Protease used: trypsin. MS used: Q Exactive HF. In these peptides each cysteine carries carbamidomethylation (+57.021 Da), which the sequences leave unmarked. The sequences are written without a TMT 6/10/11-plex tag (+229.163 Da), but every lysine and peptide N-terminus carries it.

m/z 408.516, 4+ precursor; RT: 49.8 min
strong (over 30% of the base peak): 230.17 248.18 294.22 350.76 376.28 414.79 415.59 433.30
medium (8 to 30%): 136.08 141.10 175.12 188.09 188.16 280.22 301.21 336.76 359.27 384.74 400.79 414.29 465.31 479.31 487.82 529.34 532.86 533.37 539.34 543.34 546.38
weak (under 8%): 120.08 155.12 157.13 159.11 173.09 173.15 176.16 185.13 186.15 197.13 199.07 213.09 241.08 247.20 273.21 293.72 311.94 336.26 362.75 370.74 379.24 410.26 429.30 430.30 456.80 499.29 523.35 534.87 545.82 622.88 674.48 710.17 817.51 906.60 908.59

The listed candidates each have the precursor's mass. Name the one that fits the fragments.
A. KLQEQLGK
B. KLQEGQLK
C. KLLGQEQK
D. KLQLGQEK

Answer: A
Matched fragment ions of the b and y series: 8 for A, 5 for B, 3 for C and 4 for D.

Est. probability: 99%
Peak labels: 230.17 intact tag; 294.22 b1^2+; 350.76 b2^2+; 376.28 y1; 414.79 b3^2+; 433.30 y2; 479.31 b4^2+; 543.34 b5^2+; 546.38 y3